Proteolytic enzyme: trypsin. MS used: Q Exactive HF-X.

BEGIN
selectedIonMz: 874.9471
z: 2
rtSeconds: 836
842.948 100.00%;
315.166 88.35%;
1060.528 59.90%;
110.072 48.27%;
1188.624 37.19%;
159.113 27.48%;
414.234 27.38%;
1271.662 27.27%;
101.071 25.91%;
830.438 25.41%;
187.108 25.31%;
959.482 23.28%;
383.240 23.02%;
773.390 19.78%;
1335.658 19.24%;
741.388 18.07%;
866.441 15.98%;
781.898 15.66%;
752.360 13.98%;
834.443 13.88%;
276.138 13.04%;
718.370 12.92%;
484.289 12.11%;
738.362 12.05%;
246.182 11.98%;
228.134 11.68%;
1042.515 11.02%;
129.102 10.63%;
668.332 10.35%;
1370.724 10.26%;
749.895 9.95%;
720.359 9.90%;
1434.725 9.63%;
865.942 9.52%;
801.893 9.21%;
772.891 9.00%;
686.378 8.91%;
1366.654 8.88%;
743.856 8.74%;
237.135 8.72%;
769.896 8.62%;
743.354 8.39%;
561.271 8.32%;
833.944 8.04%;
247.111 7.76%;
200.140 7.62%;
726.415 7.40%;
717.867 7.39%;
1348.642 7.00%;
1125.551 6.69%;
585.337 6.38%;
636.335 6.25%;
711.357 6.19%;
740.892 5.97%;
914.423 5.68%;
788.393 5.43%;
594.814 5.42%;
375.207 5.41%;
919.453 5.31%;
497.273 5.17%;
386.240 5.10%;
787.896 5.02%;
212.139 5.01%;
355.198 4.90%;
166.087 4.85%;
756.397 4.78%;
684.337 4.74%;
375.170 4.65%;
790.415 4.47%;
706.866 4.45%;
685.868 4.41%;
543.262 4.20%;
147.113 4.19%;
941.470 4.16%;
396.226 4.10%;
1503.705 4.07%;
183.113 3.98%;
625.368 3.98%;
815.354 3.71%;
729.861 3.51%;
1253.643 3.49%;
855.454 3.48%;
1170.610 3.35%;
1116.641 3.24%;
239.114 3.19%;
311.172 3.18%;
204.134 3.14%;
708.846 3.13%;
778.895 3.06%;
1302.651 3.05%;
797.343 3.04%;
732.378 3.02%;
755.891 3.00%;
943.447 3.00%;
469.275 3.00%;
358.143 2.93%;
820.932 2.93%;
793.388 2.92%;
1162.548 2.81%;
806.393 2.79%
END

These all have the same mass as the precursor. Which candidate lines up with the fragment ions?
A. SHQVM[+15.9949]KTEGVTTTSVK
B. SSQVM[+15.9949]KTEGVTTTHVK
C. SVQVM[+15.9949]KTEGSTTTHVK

C

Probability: 0.99
Assigned peaks:
m/z 101.071: imm(Q)
m/z 110.072: imm(H)
m/z 129.102: y1-H2O
m/z 147.113: y1
m/z 159.113: a2
m/z 187.108: b2
m/z 200.140: internal VQ-CO
m/z 228.134: internal VQ
m/z 237.135: internal HV
m/z 239.114: internal TH
m/z 246.182: y2
m/z 247.111: internal VM[+15.9949]
m/z 276.138: internal M[+15.9949]K
m/z 315.166: b3
m/z 375.170: internal QVM[+15.9949]
m/z 375.207: internal VM[+15.9949]K
m/z 383.240: y3
m/z 386.240: a4
m/z 396.226: b4-H2O
m/z 414.234: b4
m/z 484.289: y4
m/z 497.273: b5-CH4SO
m/z 543.262: b5-H2O
m/z 561.271: b5
m/z 585.337: y5
m/z 594.814: y11²⁺
m/z 625.368: b6-CH4SO
m/z 636.335: y12-CH4SO²⁺
m/z 668.332: y12²⁺
m/z 685.868: y13-CH4SO²⁺
m/z 686.378: y6
m/z 717.867: y13²⁺
m/z 726.415: b7-CH4SO
m/z 743.354: b14-H2O²⁺
m/z 743.856: b14-H2O²⁺+i
m/z 749.895: y14-CH4SO²⁺
m/z 752.360: b14²⁺
m/z 756.397: y7-NH3
m/z 772.891: y14-H2O²⁺
m/z 773.390: b7-NH3
m/z 781.898: y14²⁺
m/z 790.415: b7
m/z 793.388: b15-NH3²⁺
m/z 801.893: b15²⁺
m/z 830.438: y8
m/z 842.948: p-CH4SO²⁺
m/z 855.454: b8-CH4SO
m/z 865.942: p-H2O²⁺
m/z 866.441: p-NH3²⁺
m/z 919.453: b8
m/z 941.470: y9-H2O
m/z 959.482: y9
m/z 1042.515: y10-H2O
m/z 1060.528: y10
m/z 1170.610: y11-H2O
m/z 1188.624: y11
m/z 1271.662: y12-CH4SO
m/z 1302.651: b13-CH4SO
m/z 1335.658: y12
m/z 1348.642: b13-H2O
m/z 1366.654: b13
m/z 1370.724: y13-CH4SO
m/z 1434.725: y13
m/z 1503.705: b14